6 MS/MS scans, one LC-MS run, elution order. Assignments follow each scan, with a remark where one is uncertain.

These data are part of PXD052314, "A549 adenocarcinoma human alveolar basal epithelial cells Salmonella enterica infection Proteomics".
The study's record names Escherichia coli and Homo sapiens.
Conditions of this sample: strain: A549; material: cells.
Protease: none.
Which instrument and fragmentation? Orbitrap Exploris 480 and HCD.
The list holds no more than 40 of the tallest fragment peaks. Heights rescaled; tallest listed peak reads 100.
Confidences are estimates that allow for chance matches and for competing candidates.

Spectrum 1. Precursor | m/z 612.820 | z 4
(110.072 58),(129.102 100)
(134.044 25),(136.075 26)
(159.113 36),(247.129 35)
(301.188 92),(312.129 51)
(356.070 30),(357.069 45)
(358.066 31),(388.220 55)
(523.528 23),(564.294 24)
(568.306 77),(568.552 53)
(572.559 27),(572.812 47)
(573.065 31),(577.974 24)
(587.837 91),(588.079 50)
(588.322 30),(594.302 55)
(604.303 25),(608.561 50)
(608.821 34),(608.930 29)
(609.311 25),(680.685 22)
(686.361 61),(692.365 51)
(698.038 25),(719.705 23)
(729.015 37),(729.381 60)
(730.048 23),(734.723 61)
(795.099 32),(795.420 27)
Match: STVRQNVNKHRSHWKSQQLD 0.60
Fragment ions: y1 134.044 | y2 247.129 | b6 686.361 | b18+++ 734.723 | parent-NH3++++ 608.561 | immonium H 110.072

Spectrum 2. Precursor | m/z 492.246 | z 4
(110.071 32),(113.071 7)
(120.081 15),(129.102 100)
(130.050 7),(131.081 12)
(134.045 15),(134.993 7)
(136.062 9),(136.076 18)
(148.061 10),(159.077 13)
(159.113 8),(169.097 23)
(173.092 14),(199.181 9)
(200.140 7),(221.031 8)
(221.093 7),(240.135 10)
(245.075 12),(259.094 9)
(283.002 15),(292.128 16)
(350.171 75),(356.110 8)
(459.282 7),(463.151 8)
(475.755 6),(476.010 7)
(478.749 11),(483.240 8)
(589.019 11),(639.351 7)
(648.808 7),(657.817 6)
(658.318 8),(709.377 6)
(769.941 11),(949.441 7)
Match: unidentified

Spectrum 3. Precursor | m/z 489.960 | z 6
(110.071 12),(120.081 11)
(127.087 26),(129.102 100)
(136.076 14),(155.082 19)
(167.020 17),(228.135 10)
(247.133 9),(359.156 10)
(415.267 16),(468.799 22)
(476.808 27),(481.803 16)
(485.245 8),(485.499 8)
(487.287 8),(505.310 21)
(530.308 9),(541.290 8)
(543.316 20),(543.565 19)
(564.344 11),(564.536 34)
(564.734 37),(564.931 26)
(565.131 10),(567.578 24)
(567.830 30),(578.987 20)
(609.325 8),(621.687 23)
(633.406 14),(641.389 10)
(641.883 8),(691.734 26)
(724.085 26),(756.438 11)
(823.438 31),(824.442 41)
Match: not identified

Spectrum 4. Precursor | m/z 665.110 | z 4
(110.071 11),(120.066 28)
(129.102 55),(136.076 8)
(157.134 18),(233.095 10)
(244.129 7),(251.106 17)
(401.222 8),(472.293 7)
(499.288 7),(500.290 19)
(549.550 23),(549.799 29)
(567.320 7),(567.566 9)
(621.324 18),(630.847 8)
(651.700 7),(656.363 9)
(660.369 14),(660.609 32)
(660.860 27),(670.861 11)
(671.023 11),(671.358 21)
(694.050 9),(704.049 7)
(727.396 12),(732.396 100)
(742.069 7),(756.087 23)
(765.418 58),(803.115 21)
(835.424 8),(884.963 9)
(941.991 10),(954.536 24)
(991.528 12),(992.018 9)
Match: AIKNVGKQDPKRHLEEHVDVLMT 0.90
Fragment ions: y1 120.066 | y2 251.106 | b9 954.536 | b18+++ 694.050 | b19+++ 732.396 | b20+++ 765.418 | b21+++ 803.115 | y2-H2O 233.095 | a2 157.134 | parent-H2O++++ 660.609 | parent-NH3++++ 660.860 | immonium H 110.071

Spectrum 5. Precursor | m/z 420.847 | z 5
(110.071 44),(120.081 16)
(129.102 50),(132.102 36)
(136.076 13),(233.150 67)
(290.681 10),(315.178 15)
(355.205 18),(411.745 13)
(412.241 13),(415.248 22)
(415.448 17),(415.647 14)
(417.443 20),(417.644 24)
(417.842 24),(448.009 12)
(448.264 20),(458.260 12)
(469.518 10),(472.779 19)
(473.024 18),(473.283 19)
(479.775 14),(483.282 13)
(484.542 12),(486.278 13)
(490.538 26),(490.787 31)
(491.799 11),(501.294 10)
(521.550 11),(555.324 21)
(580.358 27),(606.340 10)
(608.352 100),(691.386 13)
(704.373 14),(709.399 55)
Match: KPGVIDKFTSDTKPIINKV 0.50
Fragment ions: y11++ 608.352 | b13++ 709.399 | parent-NH3^5 417.443 | immonium F 120.081 | parent-NH3^5 isotope 417.644 | parent-NH3^5 2nd isotope 417.842

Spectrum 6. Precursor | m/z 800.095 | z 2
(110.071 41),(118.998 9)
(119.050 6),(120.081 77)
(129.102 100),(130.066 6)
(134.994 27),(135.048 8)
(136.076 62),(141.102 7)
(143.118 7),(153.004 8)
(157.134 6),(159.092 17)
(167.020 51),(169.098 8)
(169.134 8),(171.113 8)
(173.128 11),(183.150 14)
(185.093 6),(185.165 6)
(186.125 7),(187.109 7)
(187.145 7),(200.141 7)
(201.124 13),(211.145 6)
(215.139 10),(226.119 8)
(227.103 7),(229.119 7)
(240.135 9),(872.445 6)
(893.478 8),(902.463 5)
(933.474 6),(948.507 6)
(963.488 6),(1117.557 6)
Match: unknown